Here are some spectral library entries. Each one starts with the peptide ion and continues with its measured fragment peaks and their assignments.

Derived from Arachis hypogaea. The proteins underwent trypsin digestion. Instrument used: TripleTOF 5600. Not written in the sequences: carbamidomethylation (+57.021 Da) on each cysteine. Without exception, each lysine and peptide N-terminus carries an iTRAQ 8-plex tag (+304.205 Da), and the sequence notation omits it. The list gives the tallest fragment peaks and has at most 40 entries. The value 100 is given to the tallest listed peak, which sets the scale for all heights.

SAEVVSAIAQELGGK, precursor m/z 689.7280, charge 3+
moz = 143.102, abundance = 6; moz = 145.104, abundance = 7; moz = 147.108, abundance = 5; moz = 200.105, abundance = 13; moz = 201.183, abundance = 23; moz = 203.184, abundance = 7;
moz = 205.190, abundance = 6; moz = 219.194, abundance = 17; moz = 241.085, abundance = 7; moz = 258.109, abundance = 9, ann = int QE; moz = 268.168, abundance = 6; moz = 305.211, abundance = 7, ann = whole tag;
moz = 329.149, abundance = 9; moz = 374.233, abundance = 7; moz = 392.242, abundance = 11, ann = b1+; moz = 451.315, abundance = 10, ann = y1+; moz = 463.282, abundance = 13, ann = b2+; moz = 508.335, abundance = 21, ann = y2+;
moz = 564.320, abundance = 6, ann = a3+; moz = 565.360, abundance = 70, ann = y3+; moz = 591.318, abundance = 6; moz = 592.322, abundance = 100, ann = b3+; moz = 663.403, abundance = 9; moz = 678.443, abundance = 35, ann = y4+;
moz = 691.391, abundance = 81; moz = 691.394, abundance = 9, ann = b4+; moz = 790.454, abundance = 9; moz = 790.459, abundance = 40, ann = b5+; moz = 807.487, abundance = 15, ann = y5+; moz = 859.476, abundance = 23;
moz = 859.483, abundance = 50, ann = b6-H2O+; moz = 877.490, abundance = 6; moz = 877.496, abundance = 22, ann = b6+; moz = 918.526, abundance = 7, ann = y6-NH3+; moz = 930.518, abundance = 57, ann = b7-H2O+; moz = 948.532, abundance = 54, ann = b7+;
moz = 1006.569, abundance = 7, ann = y7+; moz = 1061.607, abundance = 21, ann = b8+; moz = 1061.640, abundance = 6; moz = 1132.646, abundance = 9, ann = b9+
How sure: high

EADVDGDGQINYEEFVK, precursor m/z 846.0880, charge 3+
moz = 136.072, abundance = 25, ann = immonium Y; moz = 141.094, abundance = 16; moz = 143.097, abundance = 23; moz = 145.093, abundance = 22; moz = 145.108, abundance = 19; moz = 147.108, abundance = 17;
moz = 159.103, abundance = 16; moz = 160.085, abundance = 39; moz = 163.112, abundance = 16; moz = 190.117, abundance = 19; moz = 201.181, abundance = 40; moz = 215.120, abundance = 16;
moz = 219.193, abundance = 57; moz = 221.195, abundance = 17; moz = 251.142, abundance = 26; moz = 259.094, abundance = 22; moz = 305.211, abundance = 22, ann = whole tag; moz = 338.177, abundance = 17;
moz = 434.250, abundance = 48, ann = b1+; moz = 451.312, abundance = 100, ann = y1+; moz = 505.287, abundance = 18, ann = b2+; moz = 531.315, abundance = 15; moz = 550.375, abundance = 35, ann = y2+; moz = 620.314, abundance = 72, ann = b3+;
moz = 719.378, abundance = 45, ann = b4+; moz = 826.479, abundance = 23, ann = y4+; moz = 827.472, abundance = 18; moz = 829.454, abundance = 16; moz = 834.409, abundance = 32, ann = b5+; moz = 834.440, abundance = 22;
moz = 955.506, abundance = 19; moz = 1006.465, abundance = 17, ann = b7+; moz = 1057.502, abundance = 16; moz = 1063.492, abundance = 21, ann = b8+; moz = 1080.507, abundance = 16; moz = 1191.538, abundance = 20, ann = b9+;
moz = 1191.570, abundance = 22; moz = 1304.644, abundance = 22, ann = b10+; moz = 1689.978, abundance = 22; moz = 1692.903, abundance = 18
How sure: high

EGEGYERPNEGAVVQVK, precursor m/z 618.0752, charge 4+
moz = 110.070, abundance = 25; moz = 136.073, abundance = 12, ann = immonium Y; moz = 141.094, abundance = 18; moz = 143.101, abundance = 25; moz = 145.105, abundance = 13; moz = 147.110, abundance = 14;
moz = 157.094, abundance = 11; moz = 159.095, abundance = 12; moz = 163.099, abundance = 14; moz = 201.181, abundance = 39; moz = 205.189, abundance = 18; moz = 219.190, abundance = 38;
moz = 221.197, abundance = 18; moz = 223.202, abundance = 21; moz = 228.133, abundance = 15, ann = int VQ; moz = 305.205, abundance = 14; moz = 314.144, abundance = 12; moz = 330.718, abundance = 13;
moz = 376.242, abundance = 20; moz = 434.251, abundance = 30, ann = b1+; moz = 451.302, abundance = 70; moz = 451.321, abundance = 100, ann = y1+; moz = 550.369, abundance = 36; moz = 550.391, abundance = 25, ann = y2+;
moz = 563.257, abundance = 12; moz = 620.316, abundance = 14, ann = b3+; moz = 661.405, abundance = 16; moz = 677.338, abundance = 18, ann = b4+; moz = 678.454, abundance = 19, ann = y3+; moz = 797.386, abundance = 41, ann = b12++;
moz = 846.916, abundance = 40, ann = b13++; moz = 1236.630, abundance = 13; moz = 1360.613, abundance = 12; moz = 1522.701, abundance = 46, ann = b11+; moz = 1522.746, abundance = 14; moz = 1565.746, abundance = 38, ann = a12+;
moz = 1593.717, abundance = 81, ann = b12+; moz = 1664.815, abundance = 34; moz = 1692.771, abundance = 79; moz = 1791.882, abundance = 28, ann = b14+
How sure: high